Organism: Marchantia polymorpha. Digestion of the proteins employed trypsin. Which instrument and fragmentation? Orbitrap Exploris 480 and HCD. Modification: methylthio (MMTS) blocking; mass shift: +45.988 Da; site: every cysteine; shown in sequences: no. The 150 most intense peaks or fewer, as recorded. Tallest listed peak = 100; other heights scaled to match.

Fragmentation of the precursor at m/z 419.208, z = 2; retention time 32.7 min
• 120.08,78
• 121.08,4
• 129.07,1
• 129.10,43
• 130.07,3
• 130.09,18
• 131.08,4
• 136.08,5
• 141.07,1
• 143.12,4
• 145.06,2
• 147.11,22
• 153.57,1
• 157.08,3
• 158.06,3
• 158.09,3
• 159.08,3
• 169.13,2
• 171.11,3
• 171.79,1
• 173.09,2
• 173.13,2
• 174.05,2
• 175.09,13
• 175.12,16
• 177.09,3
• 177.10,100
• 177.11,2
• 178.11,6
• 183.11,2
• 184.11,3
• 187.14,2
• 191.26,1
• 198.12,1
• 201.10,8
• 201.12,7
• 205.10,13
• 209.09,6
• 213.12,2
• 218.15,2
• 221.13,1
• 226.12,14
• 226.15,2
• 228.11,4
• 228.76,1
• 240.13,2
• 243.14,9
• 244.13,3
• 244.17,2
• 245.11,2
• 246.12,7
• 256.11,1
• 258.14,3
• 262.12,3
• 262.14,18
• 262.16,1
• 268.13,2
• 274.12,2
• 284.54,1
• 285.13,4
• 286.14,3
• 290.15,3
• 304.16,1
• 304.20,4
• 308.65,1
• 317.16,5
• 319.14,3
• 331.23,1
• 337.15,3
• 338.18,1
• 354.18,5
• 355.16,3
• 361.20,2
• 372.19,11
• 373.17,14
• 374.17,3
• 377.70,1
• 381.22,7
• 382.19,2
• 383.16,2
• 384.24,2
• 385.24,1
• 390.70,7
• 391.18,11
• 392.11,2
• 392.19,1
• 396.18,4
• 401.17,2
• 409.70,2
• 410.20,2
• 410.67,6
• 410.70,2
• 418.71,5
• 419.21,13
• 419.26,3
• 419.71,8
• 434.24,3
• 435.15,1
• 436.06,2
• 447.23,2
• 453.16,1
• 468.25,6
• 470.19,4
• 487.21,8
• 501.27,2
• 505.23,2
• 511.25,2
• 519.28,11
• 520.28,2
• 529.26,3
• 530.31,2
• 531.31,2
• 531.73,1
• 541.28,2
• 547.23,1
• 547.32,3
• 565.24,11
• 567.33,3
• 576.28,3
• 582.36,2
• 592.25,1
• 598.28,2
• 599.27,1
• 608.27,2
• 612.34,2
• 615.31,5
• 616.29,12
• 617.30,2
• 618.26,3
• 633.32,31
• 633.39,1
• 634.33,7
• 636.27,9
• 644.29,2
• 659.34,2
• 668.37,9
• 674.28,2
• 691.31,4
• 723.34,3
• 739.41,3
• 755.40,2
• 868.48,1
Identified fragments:
| m/z | ion |
|---|---|
| 147.11 | y1 +K |
| 262.14 | y2 +D |
| 391.18 | y3 +E |
| 519.28 | y4 +K |
| 633.32 | y5 +N |
| 317.16 | y5++ |
| 390.70 | y6++ +F |
| 205.10 | b2 +GF |
| 319.14 | b3 +N |
| 447.23 | b4 +K |
| 576.28 | b5 +E |
| 691.31 | b6 +D |
| 129.10 | y1-H2O |
| 130.09 | y1-NH3 |
| 244.13 | y2-H2O |
| 245.11 | y2-NH3 |
| 373.17 | y3-H2O |
| 501.27 | y4-H2O |
| 615.31 | y5-H2O |
| 616.29 | y5-NH3 |
| 308.65 | y5-NH3++ |
| 382.19 | y6-NH3++ |
| 674.28 | b6-NH3 |
| 337.15 | b6-H2O++ |
| 177.10 | a2 |
| 410.20 | precursor-H2O++ |
| 419.21 | precursor++ |
| 240.13 | internal KE-H2O |
| 243.14 | internal NK |
| 258.14 | internal KE |
| 262.12 | internal FN |
| 354.18 | internal NKE-H2O |
| 372.19 | internal NKE |
| 487.21 | internal NKED |
| 120.08 | F immonium |
| 121.08 | F immonium isotope |
| 178.11 | a2 isotope |
| 374.17 | y3-H2O isotope |
| 419.71 | precursor++ isotope |
| 520.28 | y4 isotope |
| 617.30 | y5-NH3 isotope |
| 634.33 | y5 isotope |
Leading candidate: GFNKEDK (confidence 99%)
Matched intensity: 62%; Measured neutral mass: 836.401 Da; Specificity: one end was not made by the enzyme; Order not fixed by the main ion series: none